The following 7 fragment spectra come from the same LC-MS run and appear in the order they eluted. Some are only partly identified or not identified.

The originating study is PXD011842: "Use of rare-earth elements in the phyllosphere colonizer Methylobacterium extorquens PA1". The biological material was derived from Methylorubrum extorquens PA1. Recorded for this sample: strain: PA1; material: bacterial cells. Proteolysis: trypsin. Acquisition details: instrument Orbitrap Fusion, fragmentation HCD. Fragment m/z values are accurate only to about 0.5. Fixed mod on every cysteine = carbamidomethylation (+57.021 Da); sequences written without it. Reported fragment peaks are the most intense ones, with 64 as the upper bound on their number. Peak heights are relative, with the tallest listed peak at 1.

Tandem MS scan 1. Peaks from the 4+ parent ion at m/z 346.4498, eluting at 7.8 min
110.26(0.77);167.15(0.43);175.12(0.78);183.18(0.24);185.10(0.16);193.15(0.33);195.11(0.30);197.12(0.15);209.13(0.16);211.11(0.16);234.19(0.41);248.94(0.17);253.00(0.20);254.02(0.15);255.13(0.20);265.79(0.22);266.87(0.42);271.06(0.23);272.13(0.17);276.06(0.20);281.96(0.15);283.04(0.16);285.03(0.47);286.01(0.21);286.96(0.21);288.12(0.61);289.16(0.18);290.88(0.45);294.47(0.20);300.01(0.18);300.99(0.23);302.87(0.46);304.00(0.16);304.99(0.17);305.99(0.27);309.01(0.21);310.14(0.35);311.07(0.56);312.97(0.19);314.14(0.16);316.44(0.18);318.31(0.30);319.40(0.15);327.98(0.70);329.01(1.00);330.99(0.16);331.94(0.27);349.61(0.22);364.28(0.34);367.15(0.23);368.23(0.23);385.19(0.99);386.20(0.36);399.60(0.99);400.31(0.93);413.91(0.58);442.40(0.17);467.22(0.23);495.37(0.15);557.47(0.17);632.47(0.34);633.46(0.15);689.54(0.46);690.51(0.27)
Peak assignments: 175.12 y1 +R | 288.12 y2 +I | 385.19 y3 +P | 557.47 y5 +AT | 285.03 b3 +AGR | 495.37 b5 +PL | 632.47 b6 +H | 689.54 b7 +G | 413.91 b8^2+ +H | 110.26 H immonium | 386.20 y3 isotope | 633.46 b6 isotope
Candidates:
1. AGRPLHGHATPIR	fairly confident, 90%

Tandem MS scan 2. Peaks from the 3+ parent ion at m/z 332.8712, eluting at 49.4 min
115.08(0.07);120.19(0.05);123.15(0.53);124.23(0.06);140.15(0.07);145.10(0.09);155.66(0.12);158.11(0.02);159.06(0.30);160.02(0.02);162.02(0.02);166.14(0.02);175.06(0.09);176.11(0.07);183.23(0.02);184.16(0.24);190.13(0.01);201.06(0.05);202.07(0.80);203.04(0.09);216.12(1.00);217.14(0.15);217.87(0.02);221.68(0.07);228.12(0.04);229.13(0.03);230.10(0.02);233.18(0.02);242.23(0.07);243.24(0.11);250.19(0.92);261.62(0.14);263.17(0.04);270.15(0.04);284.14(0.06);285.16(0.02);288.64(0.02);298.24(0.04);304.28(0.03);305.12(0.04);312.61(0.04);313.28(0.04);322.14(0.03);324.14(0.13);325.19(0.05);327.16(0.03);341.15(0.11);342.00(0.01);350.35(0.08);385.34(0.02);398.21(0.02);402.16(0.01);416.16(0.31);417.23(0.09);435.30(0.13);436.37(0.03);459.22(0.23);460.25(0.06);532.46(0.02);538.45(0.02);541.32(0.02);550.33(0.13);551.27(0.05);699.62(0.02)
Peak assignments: no ion series assigned
Candidates: no confident match

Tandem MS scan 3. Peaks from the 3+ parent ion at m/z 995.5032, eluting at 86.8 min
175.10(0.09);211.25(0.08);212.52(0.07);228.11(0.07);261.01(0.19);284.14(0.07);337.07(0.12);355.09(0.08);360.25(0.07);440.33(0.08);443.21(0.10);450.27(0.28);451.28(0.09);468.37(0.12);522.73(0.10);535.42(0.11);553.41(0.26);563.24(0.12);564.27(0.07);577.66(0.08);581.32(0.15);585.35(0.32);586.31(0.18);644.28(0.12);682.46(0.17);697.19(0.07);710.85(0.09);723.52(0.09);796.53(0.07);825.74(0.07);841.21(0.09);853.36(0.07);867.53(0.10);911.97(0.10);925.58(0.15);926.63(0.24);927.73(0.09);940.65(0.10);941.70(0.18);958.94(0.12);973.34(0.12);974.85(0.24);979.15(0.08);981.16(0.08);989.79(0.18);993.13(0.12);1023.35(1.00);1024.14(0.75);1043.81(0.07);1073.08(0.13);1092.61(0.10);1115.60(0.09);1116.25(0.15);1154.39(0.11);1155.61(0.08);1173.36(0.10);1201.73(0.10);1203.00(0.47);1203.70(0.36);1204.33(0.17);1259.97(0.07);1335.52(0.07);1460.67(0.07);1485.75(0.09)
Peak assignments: 175.10 y1 +R | 585.35 y5 | 925.58 y8 +PQD | 1485.75 y12 | 974.85 y16^2+ | 1023.35 y17^2+ +P | 1154.39 y19^2+ +YV | 1203.00 y20^2+ +P | 211.25 b2 +LP | 468.37 b5 +LGS | 581.32 b6 +L | 940.65 b9 +PYV | 228.11 y2-H2O | 450.27 b5-H2O | 440.33 a5 | 553.41 a6 | 682.46 y6-H2O or y17^3+ | 989.79 parent-H2O^3+ | 451.28 b5-H2O isotope
Candidates:
1. LPLGSLPYVPPDSYPYYHPQDPLEAR	fairly confident, 90%

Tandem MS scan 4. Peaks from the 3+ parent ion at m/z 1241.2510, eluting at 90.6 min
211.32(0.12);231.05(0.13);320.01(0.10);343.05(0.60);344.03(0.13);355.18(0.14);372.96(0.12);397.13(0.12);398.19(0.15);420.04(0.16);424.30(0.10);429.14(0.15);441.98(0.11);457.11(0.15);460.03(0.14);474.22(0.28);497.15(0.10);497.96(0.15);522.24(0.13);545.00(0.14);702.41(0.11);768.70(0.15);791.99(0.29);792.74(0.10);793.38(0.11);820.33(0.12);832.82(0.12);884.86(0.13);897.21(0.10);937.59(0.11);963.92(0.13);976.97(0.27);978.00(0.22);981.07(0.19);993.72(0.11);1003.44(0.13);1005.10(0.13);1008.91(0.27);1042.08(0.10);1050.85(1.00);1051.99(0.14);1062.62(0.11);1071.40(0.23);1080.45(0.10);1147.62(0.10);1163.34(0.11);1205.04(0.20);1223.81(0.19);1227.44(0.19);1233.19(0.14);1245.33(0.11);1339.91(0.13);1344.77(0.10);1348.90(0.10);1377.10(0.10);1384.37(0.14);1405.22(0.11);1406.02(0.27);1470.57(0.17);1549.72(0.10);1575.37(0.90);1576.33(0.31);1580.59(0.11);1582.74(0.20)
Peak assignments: 522.24 y4 | 1582.74 y13 | 791.99 y13^2+ | 1377.10 y24^2+ | 1470.57 y26^2+ +EG | 1575.37 y28^2+ +PI | 1050.85 y28^3+ | 343.05 b3 +LND | 474.22 b4 +M | 457.11 b4-NH3 or b8^2+ | 937.59 y25^3+ or b26-H2O^3+ | 1348.90 y23^2+ or b25-H2O^2+
Candidates:
1. LNDMVPIEGGPGSSAWWDKVPSKFDNWGEAEFR	fairly confident, 90%

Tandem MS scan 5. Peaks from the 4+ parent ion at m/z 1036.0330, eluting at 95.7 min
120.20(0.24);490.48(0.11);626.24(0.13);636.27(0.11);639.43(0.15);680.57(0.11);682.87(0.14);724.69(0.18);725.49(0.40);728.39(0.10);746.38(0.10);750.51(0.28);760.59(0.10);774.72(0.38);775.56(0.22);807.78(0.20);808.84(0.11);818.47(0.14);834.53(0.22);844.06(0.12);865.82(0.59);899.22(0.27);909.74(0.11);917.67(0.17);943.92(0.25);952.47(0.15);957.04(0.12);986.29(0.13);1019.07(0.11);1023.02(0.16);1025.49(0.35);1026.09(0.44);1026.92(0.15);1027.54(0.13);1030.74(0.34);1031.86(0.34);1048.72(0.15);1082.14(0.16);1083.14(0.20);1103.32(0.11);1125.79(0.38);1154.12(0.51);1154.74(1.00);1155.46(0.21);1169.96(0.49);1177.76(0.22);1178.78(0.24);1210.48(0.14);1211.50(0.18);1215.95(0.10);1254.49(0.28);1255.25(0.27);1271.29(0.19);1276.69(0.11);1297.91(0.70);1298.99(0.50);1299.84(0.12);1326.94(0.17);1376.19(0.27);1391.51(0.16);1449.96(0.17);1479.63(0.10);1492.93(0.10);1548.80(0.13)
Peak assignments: 490.48 y5 | 834.53 y8 +CAI | 1048.72 y10 +VD | 746.38 y13^2+ +EWK | 1025.49 y18^2+ | 1082.14 y19^2+ +L | 1125.79 y20^2+ +S | 1154.12 y21^2+ +G | 807.78 y22^3+ +I | 1254.49 y23^2+ +S | 1297.91 y24^2+ +S | 865.82 y24^3+ | 1376.19 y26^2+ +GV | 636.27 b7 | 917.67 b10 +PAL | 1030.74 b11 +L | 1177.76 b12 +F | 1276.69 b13 +V | 774.72 b16^2+ +DGV | 1031.86 parent-H2O^4+ | 120.20 F immonium
Candidates:
1. AIDAAGHPALLFVDGVSSIGSLPFKADEWKVDCAIAGSQK	fairly confident, 90%

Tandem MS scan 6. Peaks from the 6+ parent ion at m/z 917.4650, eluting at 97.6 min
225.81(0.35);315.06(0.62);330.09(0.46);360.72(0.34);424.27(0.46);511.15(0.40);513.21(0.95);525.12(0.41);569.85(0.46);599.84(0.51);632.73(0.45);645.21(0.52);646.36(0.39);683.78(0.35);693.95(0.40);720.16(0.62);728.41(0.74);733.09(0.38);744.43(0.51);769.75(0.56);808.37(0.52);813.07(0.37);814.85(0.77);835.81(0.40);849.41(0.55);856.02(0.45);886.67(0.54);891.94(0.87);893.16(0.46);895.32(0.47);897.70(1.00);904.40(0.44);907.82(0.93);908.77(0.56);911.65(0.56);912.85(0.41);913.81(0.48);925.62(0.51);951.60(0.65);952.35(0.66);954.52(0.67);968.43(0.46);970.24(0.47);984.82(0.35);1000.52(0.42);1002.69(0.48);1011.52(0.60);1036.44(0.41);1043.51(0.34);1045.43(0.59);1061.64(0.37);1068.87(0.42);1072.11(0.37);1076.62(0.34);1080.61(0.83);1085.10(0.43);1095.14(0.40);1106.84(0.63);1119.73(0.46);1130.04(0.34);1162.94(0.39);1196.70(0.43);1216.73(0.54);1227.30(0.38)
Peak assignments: no ion series assigned
Candidates: no reliable match

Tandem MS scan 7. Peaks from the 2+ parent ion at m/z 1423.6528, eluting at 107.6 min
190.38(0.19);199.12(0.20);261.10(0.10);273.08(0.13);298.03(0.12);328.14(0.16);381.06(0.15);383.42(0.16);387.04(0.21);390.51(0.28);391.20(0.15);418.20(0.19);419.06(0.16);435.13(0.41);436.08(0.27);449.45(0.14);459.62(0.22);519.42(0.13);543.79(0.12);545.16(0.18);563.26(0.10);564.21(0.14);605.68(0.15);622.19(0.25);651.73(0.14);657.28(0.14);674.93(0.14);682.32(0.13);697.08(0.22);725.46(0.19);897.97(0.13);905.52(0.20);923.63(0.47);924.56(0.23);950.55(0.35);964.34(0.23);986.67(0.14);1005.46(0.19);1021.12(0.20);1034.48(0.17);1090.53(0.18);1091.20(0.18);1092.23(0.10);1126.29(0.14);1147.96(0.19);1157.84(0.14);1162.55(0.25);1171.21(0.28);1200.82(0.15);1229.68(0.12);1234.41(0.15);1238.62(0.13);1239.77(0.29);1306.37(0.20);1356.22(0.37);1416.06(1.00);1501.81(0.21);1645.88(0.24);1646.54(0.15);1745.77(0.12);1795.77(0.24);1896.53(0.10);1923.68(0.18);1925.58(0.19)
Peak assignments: 435.13 y3 +PYR | 923.63 y7 | 1238.62 y9 +WE | 390.51 b3 +ELF | 725.46 b6 +FMG | 897.97 b14^2+ | 905.52 y7-H2O | 519.42 b4-H2O
Candidates:
1. ELFFMGINHICMDWEPFMLPYR	fairly confident, 90%